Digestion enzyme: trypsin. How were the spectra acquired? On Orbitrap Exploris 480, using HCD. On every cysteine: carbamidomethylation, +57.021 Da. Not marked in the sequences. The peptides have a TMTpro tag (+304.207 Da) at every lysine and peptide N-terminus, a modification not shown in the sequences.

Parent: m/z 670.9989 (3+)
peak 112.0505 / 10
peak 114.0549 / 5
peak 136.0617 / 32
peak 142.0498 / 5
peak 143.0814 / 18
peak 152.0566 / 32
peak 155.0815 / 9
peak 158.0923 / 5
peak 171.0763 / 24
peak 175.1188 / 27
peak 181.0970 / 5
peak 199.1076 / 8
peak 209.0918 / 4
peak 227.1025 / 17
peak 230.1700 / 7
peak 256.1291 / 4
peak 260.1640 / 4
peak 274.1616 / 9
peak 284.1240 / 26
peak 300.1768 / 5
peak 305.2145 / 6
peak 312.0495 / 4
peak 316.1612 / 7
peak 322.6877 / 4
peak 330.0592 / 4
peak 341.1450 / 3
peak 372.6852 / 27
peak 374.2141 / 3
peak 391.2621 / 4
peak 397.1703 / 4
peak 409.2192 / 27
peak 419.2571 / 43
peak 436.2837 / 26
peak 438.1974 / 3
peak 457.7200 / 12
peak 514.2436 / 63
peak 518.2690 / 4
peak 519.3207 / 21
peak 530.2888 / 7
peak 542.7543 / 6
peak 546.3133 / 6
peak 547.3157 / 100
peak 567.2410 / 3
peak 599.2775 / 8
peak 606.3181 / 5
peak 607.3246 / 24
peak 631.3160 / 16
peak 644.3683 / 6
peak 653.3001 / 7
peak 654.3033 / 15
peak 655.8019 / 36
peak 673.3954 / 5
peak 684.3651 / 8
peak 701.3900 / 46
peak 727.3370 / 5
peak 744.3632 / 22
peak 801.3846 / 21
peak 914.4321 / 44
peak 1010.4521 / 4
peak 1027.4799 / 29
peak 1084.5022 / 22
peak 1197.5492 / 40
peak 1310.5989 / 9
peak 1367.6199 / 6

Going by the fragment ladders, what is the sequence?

Since the precursor at m/z 670.9989 has charge 3+, its neutral mass is 2009.975 Da.

y series, read from the C-terminus, beginning at water plus a proton (19.018):
y1 175.1188: +156.1010 = R
y ion 374.2141: +199.0953 = a gap that fits A + Q (order open)
y ion 518.2690: +144.0549 = a gap that fits G + S (order open)
y ion 631.3160: +113.0470 = P(+15.99)
y ion 744.3632: +113.0472 = P(+15.99)
y ion 801.3846: +57.0214 = G
y ion 914.4321: +113.0475 = P(+15.99)
y ion 1027.4799: +113.0478 = P(+15.99)
y ion 1084.5022: +57.0223 = G
y ion 1197.5492: +113.0470 = P(+15.99)
y ion 1310.5989: +113.0497 = P(+15.99)
y ion 1367.6199: +57.0210 = G
Last y ion to MH+: 643.36 = residues not identified by this step

b ladder as read from the N-terminus, with a proton (1.007) as the base:
b1 419.2571: +418.2498 = N with the terminal +304.21
b2 547.3157: +128.0586 = Q
b3 644.3683: +97.0526 = P
b4 701.3900: +57.0217 = G

So far the sequence reads NQPGP[+15.9949]P[+15.9949]GP[+15.9949]P[+15.9949]GP[+15.9949]P[+15.9949]{144.0549}{199.0953}R, with masses in place of the unread parts.

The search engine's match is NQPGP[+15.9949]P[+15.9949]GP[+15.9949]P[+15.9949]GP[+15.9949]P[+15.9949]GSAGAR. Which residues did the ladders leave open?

144.0549 Da is GS, whose residues add up to 144.053.
199.0953 Da is AGA, whose residues add up to 199.096.
Peptide mass: 2009.973 Da (calculated).

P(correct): 0.90
Explained peaks: {"internal GP[+15.9949]-CO": 143.0814, "internal PG": 155.0815, "y1-NH3": 158.0923, "internal GP[+15.9949]": 171.0763, "y1": 175.1188, "internal P[+15.9949]P[+15.9949]-CO": 199.1076, "internal P[+15.9949]P[+15.9949]": 227.1025, "internal GP[+15.9949]P[+15.9949]": 284.1240, "cleaved tag": 305.2145, "y7++": 316.1612, "internal GP[+15.9949]P[+15.9949]G": 341.1450, "y8++": 372.6852, "y4": 374.2141, "a1": 391.2621, "internal P[+15.9949]P[+15.9949]GP[+15.9949]": 397.1703, "b1": 419.2571, "internal PGP[+15.9949]P[+15.9949]G": 438.1974, "y10++": 457.7200, "y11++": 514.2436, "y6": 518.2690, "a2": 519.3207, "b2-NH3": 530.2888, "y12++": 542.7543, "b2": 547.3157, "internal P[+15.9949]P[+15.9949]GP[+15.9949]P[+15.9949]G": 567.2410, "y13++": 599.2775, "y7": 631.3160, "b3": 644.3683, "y14++": 655.8019, "a4": 673.3954, "b4-NH3": 684.3651, "b4": 701.3900, "y8-NH3": 727.3370, "y8": 744.3632, "y9": 801.3846, "y10": 914.4321, "y11-NH3": 1010.4521, "y11": 1027.4799, "y12": 1084.5022, "y13": 1197.5492, "y14": 1310.5989, "y15": 1367.6199}